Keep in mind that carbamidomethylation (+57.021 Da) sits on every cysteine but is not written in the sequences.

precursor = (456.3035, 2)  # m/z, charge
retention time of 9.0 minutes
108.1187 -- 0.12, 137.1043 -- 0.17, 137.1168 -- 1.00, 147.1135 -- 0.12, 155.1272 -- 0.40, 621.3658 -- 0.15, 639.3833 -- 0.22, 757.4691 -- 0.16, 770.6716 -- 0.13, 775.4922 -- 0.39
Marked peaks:
- y1 +K(+8.01), 155.1272
- y5, 639.3833
- y6 +K(+8.01), 775.4922
- b6, 757.4691
- y1-H2O, 137.1168
- y5-H2O, 621.3658
Proposed sequence: K(+8.01)K(+8.01)EEIIK(+8.01)
Reliability: 0.70
Other contenders: K(+8.01)K(+8.01)EELLK(+8.01) (confidence 0.25)
Mass alone cannot separate the I and L versions.

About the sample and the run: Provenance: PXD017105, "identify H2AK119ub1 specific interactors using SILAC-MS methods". The sample under study is from Homo sapiens. Sample details: strain: HEK293T; material: nuclear extract pull-down; extract: mononucleosome pull-down, in-gel digest; bait: H2AK119ub1 mononucleosome and unmodified H2A mononucleosome mixed. The enzyme used for digestion was trypsin. The measurements used Q Exactive as the mass spectrometer and HCD for fragmentation.